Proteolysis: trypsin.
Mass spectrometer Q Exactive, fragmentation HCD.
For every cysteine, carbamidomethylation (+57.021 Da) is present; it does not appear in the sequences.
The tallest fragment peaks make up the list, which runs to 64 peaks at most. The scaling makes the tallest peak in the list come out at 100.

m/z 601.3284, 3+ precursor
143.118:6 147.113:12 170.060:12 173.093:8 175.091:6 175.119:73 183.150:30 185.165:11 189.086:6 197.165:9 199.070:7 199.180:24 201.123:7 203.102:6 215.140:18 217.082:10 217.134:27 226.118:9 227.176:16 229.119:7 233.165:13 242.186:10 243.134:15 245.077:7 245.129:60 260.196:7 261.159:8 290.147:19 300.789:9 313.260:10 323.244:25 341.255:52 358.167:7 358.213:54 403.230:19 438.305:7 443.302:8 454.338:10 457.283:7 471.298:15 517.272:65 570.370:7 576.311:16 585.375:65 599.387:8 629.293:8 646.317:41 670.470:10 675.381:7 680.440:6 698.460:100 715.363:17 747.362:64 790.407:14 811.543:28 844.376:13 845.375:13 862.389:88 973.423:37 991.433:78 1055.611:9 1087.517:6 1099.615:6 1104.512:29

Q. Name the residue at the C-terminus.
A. R, arginine.

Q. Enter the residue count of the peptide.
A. The peptide is 15 residues long.

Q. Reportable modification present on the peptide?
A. No modifications to list.

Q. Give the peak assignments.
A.
* 175.119 = y1+ +R
* 290.147 = y2+ +D
* 403.230 = y3+ +L
* 517.272 = y4+ +N
* 646.317 = y5+ +E
* 747.362 = y6+ +T
* 862.389 = y7+ +D
* 991.433 = y8+ +E
* 1104.512 = y9+ +L
* 242.186 = b2+ +KL
* 341.255 = b3+ +V
* 438.305 = b4+ +P
* 585.375 = b5+ +F
* 698.460 = b6+ +L
* 811.543 = b7+ +L
* 1055.611 = b9+ +ED
* 629.293 = y5-NH3+
* 844.376 = y7-H2O+
* 973.423 = y8-H2O+
* 323.244 = b3-H2O+
* 313.260 = a3+
* 189.086 = DT-CO internal
* 199.070 = DT-H2O internal
* 199.180 = LL-CO internal
* 201.123 = LD-CO internal
* 215.140 = LE-CO internal
* 217.082 = DT internal
* 217.134 = PF-CO internal
* 227.176 = LL internal
* 229.119 = LD internal
* 233.165 = FL-CO internal
* 243.134 = LE internal
* 245.077 = ED internal
* 245.129 = PF internal
* 261.159 = FL internal
* 358.213 = PFL internal
* 457.283 = LVPF internal
* 471.298 = PFLL internal
* 715.363 = PFLLED internal
* 845.375 = y7-H2O+ isotope

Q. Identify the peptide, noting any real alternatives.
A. KLVPFLLEDTENLDR
Certainty: 99%

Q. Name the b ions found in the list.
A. b2, b3, b4, b5, b6, b7 and b9.

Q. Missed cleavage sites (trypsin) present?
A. Yes; the enzyme missed 1, after K1.

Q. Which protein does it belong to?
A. Glycine N-acyltransferase-like protein (Glyatl1, B1H250), residues 141 to 155.